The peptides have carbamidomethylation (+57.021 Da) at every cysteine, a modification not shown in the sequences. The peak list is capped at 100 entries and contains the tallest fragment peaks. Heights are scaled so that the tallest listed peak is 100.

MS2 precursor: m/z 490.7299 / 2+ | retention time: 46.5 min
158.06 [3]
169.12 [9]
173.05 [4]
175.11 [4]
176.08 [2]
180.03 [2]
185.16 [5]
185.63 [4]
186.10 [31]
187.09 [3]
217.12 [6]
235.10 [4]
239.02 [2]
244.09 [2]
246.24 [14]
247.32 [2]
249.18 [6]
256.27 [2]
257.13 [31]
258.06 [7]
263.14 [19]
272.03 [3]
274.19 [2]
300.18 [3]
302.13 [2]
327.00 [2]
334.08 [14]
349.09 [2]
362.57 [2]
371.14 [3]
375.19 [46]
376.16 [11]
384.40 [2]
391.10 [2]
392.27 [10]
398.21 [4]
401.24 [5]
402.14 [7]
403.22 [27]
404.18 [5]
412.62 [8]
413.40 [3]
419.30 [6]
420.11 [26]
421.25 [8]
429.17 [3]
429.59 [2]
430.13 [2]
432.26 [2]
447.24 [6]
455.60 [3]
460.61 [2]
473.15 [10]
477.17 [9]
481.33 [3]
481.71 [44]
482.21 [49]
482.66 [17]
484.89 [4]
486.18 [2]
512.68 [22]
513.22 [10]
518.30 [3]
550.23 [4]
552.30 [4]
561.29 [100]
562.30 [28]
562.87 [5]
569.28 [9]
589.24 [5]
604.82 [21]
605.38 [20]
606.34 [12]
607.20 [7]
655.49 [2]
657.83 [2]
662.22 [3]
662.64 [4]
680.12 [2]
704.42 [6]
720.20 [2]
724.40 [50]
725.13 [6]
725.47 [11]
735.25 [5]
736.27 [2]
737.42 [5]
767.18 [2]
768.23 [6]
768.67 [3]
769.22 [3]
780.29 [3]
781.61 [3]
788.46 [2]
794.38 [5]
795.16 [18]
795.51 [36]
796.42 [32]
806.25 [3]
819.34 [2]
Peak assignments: 175.11 y1, 246.24 y2, 375.19 y3, 561.29 y4, 724.40 y5, 795.51 y6, 186.10 b2, 257.13 b3, 420.11 b4, 735.25 b6, 169.12 b2-NH3, 402.14 b4-H2O, 403.22 b4-NH3, 589.24 b5-NH3, 482.21 precursor-H2O++, 376.16 y3 13C, 404.18 b4-NH3 13C, 421.25 b4 13C, 562.30 y4 13C, 736.27 b6 13C
Ranked matches:
1. ANAYWEAR [0.99]
Mods: none
Monoisotopic mass: 979.4512 Da
Mass error: -6.0 ppm
Intensity explained: 50%
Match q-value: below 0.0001
Source protein: Arf-GAP domain-containing protein (AB1Y20_006261, A0AB34J5G3)
Observed mass: 979.445 Da
Order taken from the database: A1-N2

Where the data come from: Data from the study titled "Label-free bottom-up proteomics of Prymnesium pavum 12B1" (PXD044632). Taxonomy: Prymnesium parvum. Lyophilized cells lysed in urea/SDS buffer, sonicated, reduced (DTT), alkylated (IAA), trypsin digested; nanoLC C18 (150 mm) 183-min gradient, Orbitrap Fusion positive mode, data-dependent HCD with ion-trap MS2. Cleavage enzyme: trypsin. Spectra from Orbitrap Fusion, fragmentation method CID. MS2 resolution: low (0.5 m/z tolerance).